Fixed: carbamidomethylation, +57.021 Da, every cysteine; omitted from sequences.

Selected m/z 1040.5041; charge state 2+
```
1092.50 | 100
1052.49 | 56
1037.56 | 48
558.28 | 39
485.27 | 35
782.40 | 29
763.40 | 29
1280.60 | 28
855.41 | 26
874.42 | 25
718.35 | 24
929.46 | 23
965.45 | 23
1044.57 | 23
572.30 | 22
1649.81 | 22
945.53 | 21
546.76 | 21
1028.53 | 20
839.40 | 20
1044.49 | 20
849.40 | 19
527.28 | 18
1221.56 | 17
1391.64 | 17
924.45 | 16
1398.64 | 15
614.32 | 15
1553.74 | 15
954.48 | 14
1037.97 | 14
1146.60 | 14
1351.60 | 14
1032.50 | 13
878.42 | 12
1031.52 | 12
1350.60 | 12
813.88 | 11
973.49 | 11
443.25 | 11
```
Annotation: 1052.49 [y10], 782.40 [b9-H2O], 763.40 [y7], 1280.60 [y12], 929.46 [b10], 965.45 [y9], 1028.53 [b11], 839.40 [y17-H2O 2+], 527.28 [b6], 614.32 [b7], 1553.74 [y15], 878.42 [y8]
Best candidate: [Acetyl]-LAASAASSVEVSSDPFATEAK [very low, 35%]; alternatively anything else [moderate, 65%]

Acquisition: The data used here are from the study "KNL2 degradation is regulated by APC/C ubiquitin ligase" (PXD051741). The sample is from Arabidopsis thaliana. Recorded for this sample: extract: IgG bead affinity purification, in-gel tryptic digest. Protein digestion was performed with trypsin. Run on maXis.